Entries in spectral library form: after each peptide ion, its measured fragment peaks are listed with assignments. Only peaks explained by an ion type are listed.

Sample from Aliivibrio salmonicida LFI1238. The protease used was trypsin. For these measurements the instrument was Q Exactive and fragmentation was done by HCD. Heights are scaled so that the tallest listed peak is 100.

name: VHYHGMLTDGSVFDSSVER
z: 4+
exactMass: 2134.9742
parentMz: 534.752
moz: [1180.52, 839.39, 838.40, 821.38, 725.32, 692.32, 674.31, 599.77, 590.76, 577.29, 556.25, 527.74, 490.26, 470.23, 461.22, 419.70, 403.23, 304.16, 287.13, 263.10, 237.13, 235.11, 217.08, 175.12]
y: [22, 51, 19, 11, 23, 91, 16, 15, 49, 100, 25, 22, 36, 11, 13, 11, 28, 18, 11, 24, 25, 13, 10, 54]
ann: ["b11-18", "y7", "b7", "y7-18", "b6", "y6", "y6-18", "b11^2+", "b11-18^2+", "y5", "b10^2+", "b9^2+", "y4", "b8^2+", "b8-18^2+", "b7^2+", "y3", "y2", "y2-17", "FD internal", "b2", "FD-28 internal", "TD internal", "y1"]
ID confidence: near certain

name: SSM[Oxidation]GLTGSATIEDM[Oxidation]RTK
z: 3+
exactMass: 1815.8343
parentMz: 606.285
moz: [1224.59, 1160.59, 1080.53, 1009.50, 945.50, 908.45, 844.45, 795.36, 777.35, 748.37, 739.37, 731.37, 719.86, 716.37, 666.32, 663.32, 654.32, 631.32, 612.80, 602.32, 584.95, 584.29, 580.80, 551.30, 540.77, 505.25, 487.30, 379.13, 322.11, 318.15, 304.10, 292.10, 276.15, 235.07, 215.14, 205.06, 187.14, 175.07, 171.11, 159.08, 147.11, 147.08, 143.12, 129.10]
y: [12, 10, 11, 28, 21, 28, 19, 53, 12, 70, 15, 33, 22, 26, 25, 100, 12, 30, 46, 21, 11, 19, 11, 39, 11, 20, 28, 17, 11, 29, 13, 10, 11, 14, 15, 30, 17, 28, 11, 13, 13, 31, 15, 31]
ann: ["y11", "y11-64", "y9", "y8", "y8-64", "y7", "y7-64", "y6", "y6-18", "y14^2+", "y14-18^2+", "y6-64", "y13^2+", "y14-64^2+", "y5", "y12^2+", "y12-18^2+", "y12-64^2+", "y11^2+", "y5-64", "prec-64^3+", "y10^2+", "y11-64^2+", "y4", "y9^2+", "y8^2+", "y4-64", "b4", "b3", "M[Oxidation]GL internal", "b3-18", "SM[Oxidation]G internal", "y4^2+", "SM[Oxidation] internal", "LT internal", "M[Oxidation]G internal", "LT-28 internal", "b2", "GL internal", "TG internal", "y1", "a2", "GL-28 internal", "y1-18"]
ID confidence: near certain

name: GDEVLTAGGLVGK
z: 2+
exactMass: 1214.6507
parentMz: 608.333
moz: [914.57, 815.50, 797.49, 702.41, 601.37, 530.33, 473.31, 416.29, 401.17, 383.16, 373.17, 344.14, 303.20, 302.10, 299.17, 284.09, 274.10, 245.08, 229.12, 228.13, 217.08, 215.14, 213.16, 204.13, 201.12, 197.13, 186.12, 185.16, 173.06, 147.11, 145.06, 130.09, 129.10, 102.06, 86.10, 84.08, 84.04]
y: [6, 42, 5, 54, 31, 31, 7, 5, 22, 5, 16, 6, 31, 100, 9, 9, 8, 9, 23, 9, 7, 8, 7, 53, 17, 5, 10, 8, 97, 17, 19, 8, 23, 45, 47, 18, 13]
ann: ["y10", "y9", "y9-18", "y8", "y7", "y6", "y5", "y4", "b4", "b4-18", "a4", "DEV internal", "y3", "b3", "AGGL internal", "b3-18", "a3", "DE internal", "EV internal", "GGL internal", "DE-28 internal", "LT internal", "VL internal", "y2", "EV-28 internal", "LT-18 internal", "y2-18", "VL-28 internal", "b2", "y1", "a2", "y1-17", "y1-18", "Imm-E", "Imm-L/I", "Imm-K-17", "Imm-E-18"]
ID confidence: near certain

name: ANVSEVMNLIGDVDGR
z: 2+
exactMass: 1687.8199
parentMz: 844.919
moz: [1404.68, 1317.65, 1188.60, 1089.54, 958.50, 731.37, 618.28, 600.30, 583.27, 561.26, 501.23, 483.22, 446.24, 355.16, 354.18, 347.17, 316.15, 298.14, 285.16, 257.16, 232.14, 229.12, 228.13, 217.08, 214.12, 201.12, 200.14, 187.11, 186.12, 186.09, 175.12, 171.11, 169.10, 169.06, 158.09, 143.12]
y: [23, 15, 35, 69, 50, 54, 82, 8, 11, 11, 12, 14, 35, 9, 10, 13, 19, 15, 30, 8, 92, 10, 11, 17, 8, 15, 9, 10, 9, 100, 20, 9, 10, 18, 10, 9]
ann: ["y13", "y12", "y11", "y10", "y9", "y7", "y6", "b6", "b6-17", "y5", "b5", "b5-18", "y4", "b4-17", "b4-18", "y3", "VSE internal", "VSE-18 internal", "b3", "a3", "y2", "EV internal", "NL internal", "SE internal", "NV internal", "EV-28 internal", "NL-28 internal", "VS internal", "NV-28 internal", "b2", "y1", "IG internal", "VS-18 internal", "b2-17", "a2", "IG-28 internal"]
ID confidence: near certain